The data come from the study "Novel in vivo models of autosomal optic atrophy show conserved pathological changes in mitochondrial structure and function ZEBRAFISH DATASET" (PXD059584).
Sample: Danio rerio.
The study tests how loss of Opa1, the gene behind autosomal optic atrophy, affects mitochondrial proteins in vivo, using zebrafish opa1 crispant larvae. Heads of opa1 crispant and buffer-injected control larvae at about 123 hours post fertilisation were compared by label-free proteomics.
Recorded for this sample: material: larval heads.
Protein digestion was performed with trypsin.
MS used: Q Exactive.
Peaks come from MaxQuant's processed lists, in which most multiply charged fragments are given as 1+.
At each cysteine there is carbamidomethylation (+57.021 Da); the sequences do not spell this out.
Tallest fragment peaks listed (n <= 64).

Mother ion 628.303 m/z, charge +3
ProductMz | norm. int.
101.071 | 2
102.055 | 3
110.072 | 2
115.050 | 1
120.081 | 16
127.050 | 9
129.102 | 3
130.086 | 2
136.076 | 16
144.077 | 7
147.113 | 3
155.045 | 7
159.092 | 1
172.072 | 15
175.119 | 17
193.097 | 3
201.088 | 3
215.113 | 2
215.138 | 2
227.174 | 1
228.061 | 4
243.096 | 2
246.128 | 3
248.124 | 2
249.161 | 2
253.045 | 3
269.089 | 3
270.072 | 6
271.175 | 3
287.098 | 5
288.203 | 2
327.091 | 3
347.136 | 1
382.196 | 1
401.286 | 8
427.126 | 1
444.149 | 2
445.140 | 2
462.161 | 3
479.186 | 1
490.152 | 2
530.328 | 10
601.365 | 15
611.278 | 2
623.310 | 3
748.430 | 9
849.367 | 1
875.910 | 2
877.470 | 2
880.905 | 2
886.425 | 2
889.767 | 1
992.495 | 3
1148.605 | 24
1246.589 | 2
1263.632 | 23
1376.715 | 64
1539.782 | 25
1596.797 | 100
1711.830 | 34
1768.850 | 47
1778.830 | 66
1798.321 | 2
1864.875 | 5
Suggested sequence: NGDGYIDRDEFAEIIR
Certainty: high, 99%
Formula: C81H123N23O29 | Theoretical neutral mass: 1881.8857 Da | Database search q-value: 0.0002 | Neutral mass: 1881.887 Da
Explained peaks:
  102.055 E immonium
  120.081 F immonium
  136.076 Y immonium
  144.077 a_2
  155.045 b_2-NH3
  172.072 b_2
  175.119 y_1
  201.088 AE internal
  227.174 II internal
  269.089 b_3-H2O
  270.072 b_3-NH3
  271.175 y_2-NH3
  287.098 b_3
  288.203 y_2
  327.091 b_4-NH3
  401.286 y_3
  490.152 b_5-NH3
  530.328 y_4
  601.365 y_5
  623.310 y_10-H2O^2
  748.430 y_6
  877.470 y_7
  992.495 y_8
  1148.605 y_9
  1263.632 y_10
  1376.715 y_11
  1539.782 y_12
  1596.797 y_13
  1711.830 y_14
  1768.850 y_15